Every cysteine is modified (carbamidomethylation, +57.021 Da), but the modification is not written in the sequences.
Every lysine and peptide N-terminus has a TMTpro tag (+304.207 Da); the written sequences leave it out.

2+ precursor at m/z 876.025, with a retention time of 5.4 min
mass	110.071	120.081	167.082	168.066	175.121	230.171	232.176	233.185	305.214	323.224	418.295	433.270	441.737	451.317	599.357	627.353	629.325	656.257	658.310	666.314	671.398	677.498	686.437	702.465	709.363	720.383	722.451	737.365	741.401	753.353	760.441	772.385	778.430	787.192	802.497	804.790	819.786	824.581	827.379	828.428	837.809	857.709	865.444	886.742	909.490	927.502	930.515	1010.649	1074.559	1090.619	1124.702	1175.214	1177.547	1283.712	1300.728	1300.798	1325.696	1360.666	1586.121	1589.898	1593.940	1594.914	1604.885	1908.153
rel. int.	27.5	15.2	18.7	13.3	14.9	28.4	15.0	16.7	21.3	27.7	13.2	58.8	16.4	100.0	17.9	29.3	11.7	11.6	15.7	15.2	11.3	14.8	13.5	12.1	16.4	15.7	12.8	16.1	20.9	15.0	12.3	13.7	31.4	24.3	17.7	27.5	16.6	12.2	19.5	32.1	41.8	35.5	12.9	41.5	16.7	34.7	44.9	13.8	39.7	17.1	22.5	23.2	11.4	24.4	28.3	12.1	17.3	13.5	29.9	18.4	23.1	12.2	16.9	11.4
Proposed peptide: QGHNSVFLIK (very high, 99%)
Modified residues: only the fixed ones
Chemical formula: C68[13C]14H133N17[15N]4O20
Cleavages seen: 7 of 9
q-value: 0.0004
Protein match: Hemopexin (HPX, P02790)
Position in protein: 103-112
Order not fixed by the main ion series: G2-H3
Peak annotations:
| m/z | ion |
|---|---|
| 451.317 | y1 |
| 433.270 | b1 |
| 1074.559 | b7 |
| 927.502 | b6 |
| 828.428 | b5 |
| 627.353 | b3 |
| 1300.728 | b9 |
| 110.071 | immonium H |
| 1283.712 | b9-NH3 |
| 1124.702 | y7 |
| 305.214 | intact tag |
| 741.401 | b4 |
| 599.357 | a3 |
| 909.490 | b6-H2O |
| 120.081 | immonium F |
| 677.498 | y3 |
| 1010.649 | y6 |

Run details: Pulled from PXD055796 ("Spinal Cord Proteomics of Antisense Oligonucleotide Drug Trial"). The sample was sourced from Homo sapiens. Conditions of this sample: run type: fraction series; material: spinal cord tissue; extract: high-pH reversed-phase peptide fraction; fraction: 23. The enzyme used for digestion was trypsin. Instrument = Orbitrap Astral; fragmentation = HCD.